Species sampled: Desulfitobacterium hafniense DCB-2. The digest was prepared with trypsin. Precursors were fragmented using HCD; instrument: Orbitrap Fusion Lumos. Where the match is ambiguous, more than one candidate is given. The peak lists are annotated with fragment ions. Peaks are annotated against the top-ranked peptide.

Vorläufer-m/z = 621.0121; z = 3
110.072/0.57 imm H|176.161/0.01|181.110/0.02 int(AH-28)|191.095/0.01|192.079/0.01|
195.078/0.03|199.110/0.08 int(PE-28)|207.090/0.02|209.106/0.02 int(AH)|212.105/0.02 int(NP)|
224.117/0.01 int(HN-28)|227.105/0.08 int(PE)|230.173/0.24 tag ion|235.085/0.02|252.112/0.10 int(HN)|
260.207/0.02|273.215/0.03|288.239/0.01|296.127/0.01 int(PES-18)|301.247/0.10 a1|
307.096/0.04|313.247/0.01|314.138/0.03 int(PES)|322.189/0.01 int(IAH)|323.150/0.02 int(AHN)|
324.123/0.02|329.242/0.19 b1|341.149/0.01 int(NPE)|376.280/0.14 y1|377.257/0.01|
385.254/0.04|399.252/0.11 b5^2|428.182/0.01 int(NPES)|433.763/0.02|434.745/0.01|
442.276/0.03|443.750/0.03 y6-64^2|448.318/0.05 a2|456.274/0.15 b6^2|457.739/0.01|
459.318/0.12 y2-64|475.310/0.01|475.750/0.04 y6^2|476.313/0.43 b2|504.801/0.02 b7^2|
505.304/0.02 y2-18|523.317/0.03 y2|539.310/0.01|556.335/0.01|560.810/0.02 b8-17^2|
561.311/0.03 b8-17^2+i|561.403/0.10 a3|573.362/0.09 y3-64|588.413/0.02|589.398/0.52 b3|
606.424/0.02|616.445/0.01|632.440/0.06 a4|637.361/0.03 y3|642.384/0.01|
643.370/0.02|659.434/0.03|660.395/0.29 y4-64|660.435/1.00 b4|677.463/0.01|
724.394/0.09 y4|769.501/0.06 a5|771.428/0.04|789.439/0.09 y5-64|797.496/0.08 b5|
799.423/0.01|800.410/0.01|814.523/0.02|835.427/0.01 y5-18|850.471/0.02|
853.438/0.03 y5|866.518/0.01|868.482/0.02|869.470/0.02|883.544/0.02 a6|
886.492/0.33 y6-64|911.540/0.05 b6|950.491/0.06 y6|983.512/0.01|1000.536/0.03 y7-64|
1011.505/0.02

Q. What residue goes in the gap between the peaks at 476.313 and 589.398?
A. Observed difference: 113.085. Matching residue: leucine or isoleucine (L/I). Residue mass: 113.084.

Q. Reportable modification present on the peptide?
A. Yes. Modification list: a TMT 6/10/11-plex tag on the N-terminus, oxidation on M11 and a TMT 6/10/11-plex tag on K12.

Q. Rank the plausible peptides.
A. (+229.16)-VFIAHNPESNM(+15.99)K(+229.16)
Posterior probability: 99%

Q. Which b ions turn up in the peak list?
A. b1, b2, b3, b4, b5, b6 and b7.

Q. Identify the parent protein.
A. 5-methylthioadenosine/S-adenosylhomocysteine deaminase (mtaD, B8FRL9), residues 266 to 277.

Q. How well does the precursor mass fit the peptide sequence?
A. Against the calculated m/z of 621.0063, the error is +9.4 ppm.

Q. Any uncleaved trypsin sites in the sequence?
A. Count: 0.